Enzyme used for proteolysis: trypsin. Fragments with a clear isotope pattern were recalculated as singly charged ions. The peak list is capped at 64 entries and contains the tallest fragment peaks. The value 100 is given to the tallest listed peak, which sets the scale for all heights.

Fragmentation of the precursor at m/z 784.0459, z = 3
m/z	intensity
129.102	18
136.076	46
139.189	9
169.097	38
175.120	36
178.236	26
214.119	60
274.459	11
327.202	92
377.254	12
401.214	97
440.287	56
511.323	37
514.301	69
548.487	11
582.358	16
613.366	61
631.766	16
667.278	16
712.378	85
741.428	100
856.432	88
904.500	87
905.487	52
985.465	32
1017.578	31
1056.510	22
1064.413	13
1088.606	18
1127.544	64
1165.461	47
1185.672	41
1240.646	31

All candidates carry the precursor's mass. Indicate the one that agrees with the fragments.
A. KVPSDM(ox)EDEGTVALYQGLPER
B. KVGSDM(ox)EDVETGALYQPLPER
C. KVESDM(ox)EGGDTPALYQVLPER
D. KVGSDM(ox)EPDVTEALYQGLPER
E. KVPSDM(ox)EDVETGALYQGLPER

Candidate C: KVESDM(ox)EGGDTPALYQVLPER.

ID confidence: confident, 99%
Peak identities: 741.428 y6, 401.214 y3, 904.500 y7, 514.301 y4, 613.366 y5, 1165.461 b11, 136.076 Imm-Y, 1185.672 y10, 169.097 internal PA, 175.120 y1, 1017.578 y8, 1088.606 y9, 667.278 b13^2+, 631.766 b12^2+, 1064.413 b10